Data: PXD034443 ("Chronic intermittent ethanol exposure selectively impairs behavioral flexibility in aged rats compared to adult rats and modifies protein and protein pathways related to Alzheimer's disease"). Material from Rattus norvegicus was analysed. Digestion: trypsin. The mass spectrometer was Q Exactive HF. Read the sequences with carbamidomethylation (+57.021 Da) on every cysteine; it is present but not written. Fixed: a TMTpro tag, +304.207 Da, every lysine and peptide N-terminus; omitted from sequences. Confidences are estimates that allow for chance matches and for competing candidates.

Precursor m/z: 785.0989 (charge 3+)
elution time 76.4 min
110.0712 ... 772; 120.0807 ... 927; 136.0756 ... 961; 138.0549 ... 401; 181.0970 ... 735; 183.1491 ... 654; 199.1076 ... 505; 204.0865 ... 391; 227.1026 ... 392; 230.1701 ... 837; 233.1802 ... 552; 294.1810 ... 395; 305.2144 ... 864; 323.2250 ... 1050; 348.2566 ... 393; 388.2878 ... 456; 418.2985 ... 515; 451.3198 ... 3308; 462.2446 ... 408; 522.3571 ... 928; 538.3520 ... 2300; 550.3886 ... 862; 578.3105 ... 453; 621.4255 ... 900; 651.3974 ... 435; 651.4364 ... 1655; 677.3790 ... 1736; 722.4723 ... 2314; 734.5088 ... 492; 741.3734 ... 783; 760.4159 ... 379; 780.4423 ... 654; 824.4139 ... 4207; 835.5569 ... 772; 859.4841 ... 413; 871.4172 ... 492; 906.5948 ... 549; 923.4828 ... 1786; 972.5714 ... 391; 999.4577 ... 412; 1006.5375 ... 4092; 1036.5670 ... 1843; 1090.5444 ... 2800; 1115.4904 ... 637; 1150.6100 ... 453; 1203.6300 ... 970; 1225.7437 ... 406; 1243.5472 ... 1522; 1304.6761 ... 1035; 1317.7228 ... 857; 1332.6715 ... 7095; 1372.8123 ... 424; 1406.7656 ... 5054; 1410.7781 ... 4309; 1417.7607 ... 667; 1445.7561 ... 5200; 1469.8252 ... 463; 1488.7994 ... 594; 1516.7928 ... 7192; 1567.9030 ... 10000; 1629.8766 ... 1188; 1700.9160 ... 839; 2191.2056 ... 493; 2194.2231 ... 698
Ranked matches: {"GESVM[Oxidation]VLPTLPEEEAK": 0.99}
Modifications: oxidation on M5; Formula: C91[13C]14H175N19[15N]4O34S; Calculated mass: 2352.2744 Da; Intensity explained: 23%; Cleavages seen: 10 of 15; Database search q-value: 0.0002; Protein: Peroxiredoxin-6 (Prdx6, O35244); Position in protein: 184-199; Precursor neutral mass: 2352.275 Da; Residues whose order the peaks leave open: G1-S3, P8-L10, P11-E12
Marked peaks: 824.4139 (b5), 1006.5375 (y6), 451.3198 (y1), 1036.5670 (b7), 923.4828 (b6), 677.3790 (b4), 522.3571 (y2), 305.2144 (whole tag), 1317.7228 (y9), 780.4423 (y4), 578.3105 (b3), 651.3974 (y3), 859.4841 (b6-CH4SO), 972.5714 (b7-CH4SO), 760.4159 (b5-CH4SO)